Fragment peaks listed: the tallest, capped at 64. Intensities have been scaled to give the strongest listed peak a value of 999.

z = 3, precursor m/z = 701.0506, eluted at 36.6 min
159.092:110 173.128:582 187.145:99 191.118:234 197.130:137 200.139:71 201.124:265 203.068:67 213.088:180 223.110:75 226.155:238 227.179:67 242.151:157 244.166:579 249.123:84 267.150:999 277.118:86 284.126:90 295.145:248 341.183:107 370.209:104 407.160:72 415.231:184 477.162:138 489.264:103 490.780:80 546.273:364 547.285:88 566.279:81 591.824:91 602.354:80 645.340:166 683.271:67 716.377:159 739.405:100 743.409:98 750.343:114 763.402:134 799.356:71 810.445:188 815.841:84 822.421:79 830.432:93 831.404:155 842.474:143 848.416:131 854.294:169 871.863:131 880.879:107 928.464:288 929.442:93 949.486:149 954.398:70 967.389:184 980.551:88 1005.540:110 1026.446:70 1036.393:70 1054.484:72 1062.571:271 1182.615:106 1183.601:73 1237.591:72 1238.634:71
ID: SILQQLENLGYVEQNPKK
Posterior probability: 70%
Also possible: SILQQLENLGYVEQNKPK [20%]
Two adjacent residues could be the other way round.
Measured neutral mass: 2100.130 Da
Peak annotations (best match):
173.128: a2
201.124: b2
645.340: y11^2+
743.409: y6
830.432: y14^2+
842.474: y7
1005.540: y8
1062.571: y9

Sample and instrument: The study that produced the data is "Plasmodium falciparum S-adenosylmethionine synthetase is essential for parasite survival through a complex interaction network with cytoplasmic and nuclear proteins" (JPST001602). Enzyme used for proteolysis: trypsin. The spectra were recorded with HCD fragmentation.